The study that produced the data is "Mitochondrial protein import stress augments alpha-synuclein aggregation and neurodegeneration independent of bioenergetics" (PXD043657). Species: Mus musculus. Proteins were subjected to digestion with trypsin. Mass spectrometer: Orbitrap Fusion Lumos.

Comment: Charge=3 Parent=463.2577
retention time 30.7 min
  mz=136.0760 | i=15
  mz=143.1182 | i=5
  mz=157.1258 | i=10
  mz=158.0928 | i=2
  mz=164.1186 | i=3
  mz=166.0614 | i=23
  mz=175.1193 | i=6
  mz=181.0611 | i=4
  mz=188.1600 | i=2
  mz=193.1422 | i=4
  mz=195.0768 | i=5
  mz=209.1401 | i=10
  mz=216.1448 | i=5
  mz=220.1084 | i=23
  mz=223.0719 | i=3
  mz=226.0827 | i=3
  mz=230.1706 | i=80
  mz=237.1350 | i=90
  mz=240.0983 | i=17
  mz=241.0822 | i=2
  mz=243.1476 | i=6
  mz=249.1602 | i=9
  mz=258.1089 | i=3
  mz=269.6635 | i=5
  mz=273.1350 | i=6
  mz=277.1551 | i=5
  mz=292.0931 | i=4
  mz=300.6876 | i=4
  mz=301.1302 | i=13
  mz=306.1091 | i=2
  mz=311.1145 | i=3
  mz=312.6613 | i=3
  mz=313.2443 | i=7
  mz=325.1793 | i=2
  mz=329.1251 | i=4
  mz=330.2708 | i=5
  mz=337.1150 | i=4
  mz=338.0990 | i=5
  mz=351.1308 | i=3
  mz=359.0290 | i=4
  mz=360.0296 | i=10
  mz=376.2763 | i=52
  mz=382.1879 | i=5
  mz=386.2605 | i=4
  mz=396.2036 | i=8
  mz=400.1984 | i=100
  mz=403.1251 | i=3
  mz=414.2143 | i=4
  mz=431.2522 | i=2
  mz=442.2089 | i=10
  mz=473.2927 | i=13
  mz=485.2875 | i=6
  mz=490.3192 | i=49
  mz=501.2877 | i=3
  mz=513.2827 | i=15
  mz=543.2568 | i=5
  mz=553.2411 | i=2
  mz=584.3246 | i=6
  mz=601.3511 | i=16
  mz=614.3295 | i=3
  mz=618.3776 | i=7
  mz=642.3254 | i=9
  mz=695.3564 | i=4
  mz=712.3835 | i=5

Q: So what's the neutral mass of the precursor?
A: The value is 1386.751 Da, the product of (m/z − 1.00728) and 3.

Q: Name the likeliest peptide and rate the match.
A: VHYLEQQNK(+229.16)
Posterior probability: 0.99

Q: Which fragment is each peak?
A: Y immonium = 136.08 | a2 = 209.14 | whole tag = 230.17 | b2 = 237.14 | int EQ-H2O = 240.10 | int YL-CO = 249.16 | int EQ = 258.11 | int HY-CO = 273.14 | int YL = 277.16 | int HY = 301.13 | b5-H2O++ = 312.66 | y1 = 376.28 | b3-H2O = 382.19 | b3 = 400.20 | int HYL = 414.21 | y2-NH3 = 473.29 | a4 = 485.29 | y2 = 490.32 | b4 = 513.28 | int HYLE = 543.26 | y3-NH3 = 601.35 | a5 = 614.33 | y3 = 618.38 | b5 = 642.33